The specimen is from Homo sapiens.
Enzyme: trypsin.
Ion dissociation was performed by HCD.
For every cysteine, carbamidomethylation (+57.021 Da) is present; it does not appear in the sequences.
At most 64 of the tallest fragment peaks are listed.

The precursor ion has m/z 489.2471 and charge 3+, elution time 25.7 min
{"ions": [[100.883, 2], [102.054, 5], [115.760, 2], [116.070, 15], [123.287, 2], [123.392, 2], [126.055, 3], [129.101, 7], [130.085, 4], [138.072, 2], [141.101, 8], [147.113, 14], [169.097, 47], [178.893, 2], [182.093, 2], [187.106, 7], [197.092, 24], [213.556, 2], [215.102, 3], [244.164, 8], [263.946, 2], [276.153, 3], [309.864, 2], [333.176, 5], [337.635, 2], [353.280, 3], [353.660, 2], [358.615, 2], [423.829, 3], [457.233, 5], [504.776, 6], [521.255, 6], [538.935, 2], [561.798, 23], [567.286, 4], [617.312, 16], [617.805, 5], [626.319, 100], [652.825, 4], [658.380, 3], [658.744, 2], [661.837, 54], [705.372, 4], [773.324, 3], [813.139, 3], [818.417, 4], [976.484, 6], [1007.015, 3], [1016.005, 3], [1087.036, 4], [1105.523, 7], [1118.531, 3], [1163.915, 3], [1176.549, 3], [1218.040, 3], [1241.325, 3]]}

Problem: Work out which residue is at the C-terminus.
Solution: The residue is lysine (K).

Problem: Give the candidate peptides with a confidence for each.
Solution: {"(ac)-TAENFRALSTGEK": "99%"}

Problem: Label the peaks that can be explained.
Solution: 102.05 -> immonium E, 116.07 -> a1, 129.10 -> y1-H2O, 130.09 -> y1-NH3, 147.11 -> y1, 187.11 -> a2, 197.09 -> b2-H2O, 215.10 -> b2, 276.15 -> y2, 333.18 -> y3, 504.78 -> y9^2, 521.26 -> y5, 561.80 -> y10^2, 567.29 -> b10^2, 617.31 -> y6-NH3, 617.81 -> y11-NH3^2, 626.32 -> y11^2, 661.84 -> y12^2, 705.37 -> y7

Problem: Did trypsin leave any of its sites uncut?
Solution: 1 missed, following R6.